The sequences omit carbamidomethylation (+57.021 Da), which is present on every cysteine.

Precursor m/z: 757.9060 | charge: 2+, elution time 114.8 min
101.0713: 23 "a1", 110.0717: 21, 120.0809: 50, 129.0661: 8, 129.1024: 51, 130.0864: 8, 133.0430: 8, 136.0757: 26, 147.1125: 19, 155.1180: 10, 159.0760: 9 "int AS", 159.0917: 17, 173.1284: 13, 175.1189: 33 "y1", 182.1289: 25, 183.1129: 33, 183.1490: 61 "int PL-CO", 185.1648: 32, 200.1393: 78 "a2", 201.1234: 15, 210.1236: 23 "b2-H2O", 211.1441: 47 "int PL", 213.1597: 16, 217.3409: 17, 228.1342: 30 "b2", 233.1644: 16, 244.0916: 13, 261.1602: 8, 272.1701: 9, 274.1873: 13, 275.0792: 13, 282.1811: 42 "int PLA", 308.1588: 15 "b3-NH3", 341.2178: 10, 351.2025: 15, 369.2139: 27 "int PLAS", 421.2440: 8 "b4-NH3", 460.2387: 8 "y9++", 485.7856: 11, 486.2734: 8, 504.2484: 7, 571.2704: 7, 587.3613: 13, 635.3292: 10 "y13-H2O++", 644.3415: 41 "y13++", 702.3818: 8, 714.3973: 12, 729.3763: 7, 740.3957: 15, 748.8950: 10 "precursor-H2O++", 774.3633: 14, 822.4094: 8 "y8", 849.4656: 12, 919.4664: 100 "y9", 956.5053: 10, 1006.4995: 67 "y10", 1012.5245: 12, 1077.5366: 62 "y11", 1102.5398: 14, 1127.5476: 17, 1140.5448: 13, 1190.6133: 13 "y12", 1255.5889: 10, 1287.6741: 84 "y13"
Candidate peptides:
- QVPLASPSSMSAALR (high, 99%)
Modifications: none
Molecular formula: C64H111N19O21S
Monoisotopic mass: 1513.7923 Da
Mass error: +3.4 ppm
Species: Homo sapiens
Neutral mass: 1513.797 Da
Residues the ladder does not order: Q1-V2, S8-L14

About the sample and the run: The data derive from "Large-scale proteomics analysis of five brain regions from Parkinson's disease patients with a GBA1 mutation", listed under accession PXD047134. Source species: Homo sapiens. Sample conditions: material: brain tissue; clinical group: idiopathic Parkinson's disease. The digesting enzyme was trypsin. Fragmentation: HCD; instrument: Q Exactive HF.